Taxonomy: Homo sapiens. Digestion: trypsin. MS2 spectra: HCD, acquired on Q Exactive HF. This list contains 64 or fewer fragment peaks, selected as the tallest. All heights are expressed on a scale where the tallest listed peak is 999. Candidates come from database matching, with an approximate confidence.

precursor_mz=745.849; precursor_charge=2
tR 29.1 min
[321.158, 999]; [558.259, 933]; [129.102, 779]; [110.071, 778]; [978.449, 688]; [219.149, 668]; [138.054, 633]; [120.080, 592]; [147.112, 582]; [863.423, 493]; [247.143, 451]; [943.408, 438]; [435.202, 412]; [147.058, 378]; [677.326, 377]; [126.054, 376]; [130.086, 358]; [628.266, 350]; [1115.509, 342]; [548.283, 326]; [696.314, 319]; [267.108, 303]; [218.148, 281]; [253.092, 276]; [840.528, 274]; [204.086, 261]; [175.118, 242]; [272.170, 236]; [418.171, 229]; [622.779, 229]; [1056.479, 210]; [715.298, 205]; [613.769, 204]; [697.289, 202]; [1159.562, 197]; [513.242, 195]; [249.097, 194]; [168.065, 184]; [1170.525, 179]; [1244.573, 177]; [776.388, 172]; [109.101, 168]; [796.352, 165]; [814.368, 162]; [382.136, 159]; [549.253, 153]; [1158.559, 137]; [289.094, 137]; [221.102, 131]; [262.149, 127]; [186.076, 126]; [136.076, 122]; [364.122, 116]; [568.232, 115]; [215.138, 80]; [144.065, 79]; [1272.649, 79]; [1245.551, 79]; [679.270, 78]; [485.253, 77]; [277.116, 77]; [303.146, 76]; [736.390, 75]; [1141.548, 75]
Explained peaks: 147.112 -> y1 +K; 321.158 -> y2 +C[Propionamide]; 435.202 -> y3 +N; 548.283 -> y4 +L; 677.326 -> y5 +E; 776.388 -> y6 +V; 863.423 -> y7 +S; 978.449 -> y8 +D; 1115.509 -> y9 +H; 558.259 -> y9++; 622.779 -> y10++ +E; 696.314 -> y11++ +F; 247.143 -> b2 +VF; 513.242 -> b4 +EH; 628.266 -> b5 +D; 715.298 -> b6 +S; 814.368 -> b7 +V; 943.408 -> b8 +E; 1170.525 -> b10 +LN; 129.102 -> y1-H2O; 130.086 -> y1-NH3; 303.146 -> y2-H2O; 418.171 -> y3-NH3; 549.253 -> y9-H2O++; 613.769 -> y10-H2O++; 697.289 -> b6-H2O; 796.352 -> b7-H2O; 219.149 -> a2; 249.097 -> int. EH-H2O; 253.092 -> int. HD; 267.108 -> int. EH; 277.116 -> int. FE; 289.094 -> int. NC[Propionamide]; 364.122 -> int. EHD-H2O; 382.136 -> int. EHD; 110.071 -> immonium H; 120.080 -> immonium F
Match: VFEHDSVELNC[Propionamide]K
Conf.: 0.99
Close rivals: none in contention
Modified residues: propionamide on C11
Calculated mass: 1489.6871 Da
Bond coverage: 11 of 11
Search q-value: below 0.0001
Source protein: S-formylglutathione hydrolase (ESD, P10768)
Taxon: Homo sapiens
Neutral mass: 1489.683 Da